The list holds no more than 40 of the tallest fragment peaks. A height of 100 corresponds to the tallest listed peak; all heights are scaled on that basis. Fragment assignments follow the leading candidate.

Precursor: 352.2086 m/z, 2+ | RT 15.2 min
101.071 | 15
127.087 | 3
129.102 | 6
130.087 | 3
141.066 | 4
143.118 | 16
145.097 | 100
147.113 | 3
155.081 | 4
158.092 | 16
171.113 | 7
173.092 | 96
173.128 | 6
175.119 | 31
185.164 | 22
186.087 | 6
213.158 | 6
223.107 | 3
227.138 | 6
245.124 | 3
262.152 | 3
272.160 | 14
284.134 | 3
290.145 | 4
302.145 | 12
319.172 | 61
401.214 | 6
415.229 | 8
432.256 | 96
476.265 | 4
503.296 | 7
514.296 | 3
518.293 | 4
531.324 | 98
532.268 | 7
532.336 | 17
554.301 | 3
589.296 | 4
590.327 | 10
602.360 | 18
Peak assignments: y1 175.119, y2 262.152, y3 319.172, y4 432.256, y5 531.324, y6 602.360, b2 173.092, b3 272.160, y1-NH3 158.092, y2-NH3 245.124, y3-NH3 302.145, y4-NH3 415.229, y5-NH3 514.296, b2-H2O 155.081, a2 145.097, internal-AV-CO 143.118, internal-AV 171.113, internal-VI-CO 185.164, internal-VI 213.158
Best hit: TAVIGSR
Reliability: 99%
Modifications: none
Chemical formula: C29H54N10O10
Monoisotopic mass: 702.4024 Da
Bond coverage: 6 of 6
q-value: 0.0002

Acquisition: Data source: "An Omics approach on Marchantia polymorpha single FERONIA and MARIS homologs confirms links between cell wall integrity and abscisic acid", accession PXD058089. Species of origin: Marchantia polymorpha. Sample conditions: run type: fraction series; material: thallus with rhizoids; pooled conditions: Tak-1, Tak-2, Mpfer-1, Mpmri-1; extract: strong cation exchange fractionation; fraction: SCX fraction 6. The protease here was trypsin. Fragmentation by HCD; spectra measured on Q Exactive Plus.